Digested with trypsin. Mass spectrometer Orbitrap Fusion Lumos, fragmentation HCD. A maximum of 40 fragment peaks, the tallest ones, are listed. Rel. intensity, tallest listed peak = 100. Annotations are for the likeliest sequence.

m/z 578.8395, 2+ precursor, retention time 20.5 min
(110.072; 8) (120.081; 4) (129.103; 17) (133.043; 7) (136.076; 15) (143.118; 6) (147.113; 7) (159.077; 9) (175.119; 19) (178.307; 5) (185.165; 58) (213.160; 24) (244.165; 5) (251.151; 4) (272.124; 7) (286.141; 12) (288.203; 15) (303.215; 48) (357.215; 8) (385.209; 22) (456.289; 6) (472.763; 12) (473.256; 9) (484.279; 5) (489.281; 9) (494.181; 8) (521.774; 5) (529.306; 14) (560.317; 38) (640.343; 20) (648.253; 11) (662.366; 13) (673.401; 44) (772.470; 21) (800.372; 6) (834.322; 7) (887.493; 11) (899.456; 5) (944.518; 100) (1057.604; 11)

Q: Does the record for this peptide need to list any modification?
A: Nope.

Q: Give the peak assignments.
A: 175.119 is y1 | 185.165 is a2 | 213.160 is b2 | 272.124 is int(GDV) | 286.141 is int(LGD) | 303.215 is y2 | 357.215 is a4 | 385.209 is b4 | 472.763 is y9++ | 484.279 is b5 | 489.281 is y4 | 529.306 is y10++ | 560.317 is y5 | 673.401 is y6 | 772.470 is y7 | 887.493 is y8 | 944.518 is y9 | 1057.604 is y10

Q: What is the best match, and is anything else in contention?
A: VLGDVIAADKR (firm, 99%)

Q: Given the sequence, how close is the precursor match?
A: Error +2.8 ppm vs. calculated m/z 578.8379.

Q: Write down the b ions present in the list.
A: b2, b4 and b5.